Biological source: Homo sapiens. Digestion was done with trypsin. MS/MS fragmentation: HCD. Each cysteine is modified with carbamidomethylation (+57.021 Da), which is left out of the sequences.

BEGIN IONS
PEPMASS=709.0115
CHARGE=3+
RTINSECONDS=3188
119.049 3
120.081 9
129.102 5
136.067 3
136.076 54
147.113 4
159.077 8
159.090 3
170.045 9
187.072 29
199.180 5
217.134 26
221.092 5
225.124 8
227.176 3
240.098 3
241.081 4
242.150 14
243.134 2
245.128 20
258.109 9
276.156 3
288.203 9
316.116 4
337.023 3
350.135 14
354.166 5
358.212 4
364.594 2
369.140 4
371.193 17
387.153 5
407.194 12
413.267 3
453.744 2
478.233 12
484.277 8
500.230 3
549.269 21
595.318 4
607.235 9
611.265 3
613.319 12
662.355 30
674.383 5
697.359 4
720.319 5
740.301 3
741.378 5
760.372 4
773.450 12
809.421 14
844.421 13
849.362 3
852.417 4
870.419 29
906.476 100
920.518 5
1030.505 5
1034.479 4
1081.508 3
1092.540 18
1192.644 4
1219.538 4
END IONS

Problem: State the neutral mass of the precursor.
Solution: Computed: 2124.013 Da. Method: (m/z − 1.00728) × 3.

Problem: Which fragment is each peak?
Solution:
147.11	y1
276.16	y2
407.19	y3
478.23	y4
549.27	y5
662.36	y6
809.42	y7
906.48	y8
453.74	y8^2
1092.54	y10
242.15	b2
371.19	b3
484.28	b4
613.32	b5
741.38	b6
870.42	b7
1219.54	b10
129.10	y1-H2O
225.12	b2-NH3
354.17	b3-NH3
852.42	b7-H2O
159.08	int GE-CO
187.07	int GE
217.13	int PF-CO
221.09	int YG
240.10	int QE-H2O
243.13	int EL
245.13	int PF
258.11	int QE
350.14	int EYG
358.21	int PFL
369.14	int EQE-H2O
387.15	int EQE
120.08	F immonium
136.08	Y immonium

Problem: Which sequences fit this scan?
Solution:
1) LQELEQEYGEPFLAAMEK [confident]

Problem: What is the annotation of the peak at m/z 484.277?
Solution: m/z 484.277: b4, the first 4 residues (LQEL), charge 1+.